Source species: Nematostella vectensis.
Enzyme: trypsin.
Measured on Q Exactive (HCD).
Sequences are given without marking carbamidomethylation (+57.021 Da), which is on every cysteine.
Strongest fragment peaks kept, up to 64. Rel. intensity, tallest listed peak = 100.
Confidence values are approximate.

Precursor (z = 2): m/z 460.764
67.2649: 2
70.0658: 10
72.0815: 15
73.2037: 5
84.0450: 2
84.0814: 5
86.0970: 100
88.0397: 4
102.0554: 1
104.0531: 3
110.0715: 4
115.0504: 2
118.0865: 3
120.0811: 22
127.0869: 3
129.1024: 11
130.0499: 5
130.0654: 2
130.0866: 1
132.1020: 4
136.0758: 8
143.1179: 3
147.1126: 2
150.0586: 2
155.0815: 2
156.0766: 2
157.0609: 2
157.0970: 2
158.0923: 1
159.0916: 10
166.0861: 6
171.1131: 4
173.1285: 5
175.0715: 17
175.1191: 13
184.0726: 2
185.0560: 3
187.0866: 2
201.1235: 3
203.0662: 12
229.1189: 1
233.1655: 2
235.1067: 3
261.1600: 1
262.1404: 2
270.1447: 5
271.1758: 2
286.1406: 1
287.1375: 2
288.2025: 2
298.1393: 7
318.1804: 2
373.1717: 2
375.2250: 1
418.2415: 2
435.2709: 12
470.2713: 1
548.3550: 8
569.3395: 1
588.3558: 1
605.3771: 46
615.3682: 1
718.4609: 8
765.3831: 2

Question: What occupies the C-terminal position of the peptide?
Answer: Arginine, i.e. R.

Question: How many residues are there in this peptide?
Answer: Its length is 8 residues.

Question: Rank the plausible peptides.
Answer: DSLGLFLR
Confidence in the match: 0.99
Other candidates: none

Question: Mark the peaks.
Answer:
ion	m/z
imm L/I	86.0970
a1	88.0397
imm F	120.0811
internal LG-CO	143.1179
y1-NH3	158.0923
internal LG	171.1131
internal SL-CO	173.1285
a2	175.0715
y1	175.1191
b2-H2O	185.0560
internal SL	201.1235
b2	203.0662
internal LF-CO	233.1655
internal LF	261.1600
y2-NH3	271.1758
y2	288.2025
b3-H2O	298.1393
internal GLF	318.1804
b4	373.1717
y3-NH3	418.2415
y3	435.2709
y4	548.3550
y5-NH3	588.3558
y5	605.3771
y6	718.4609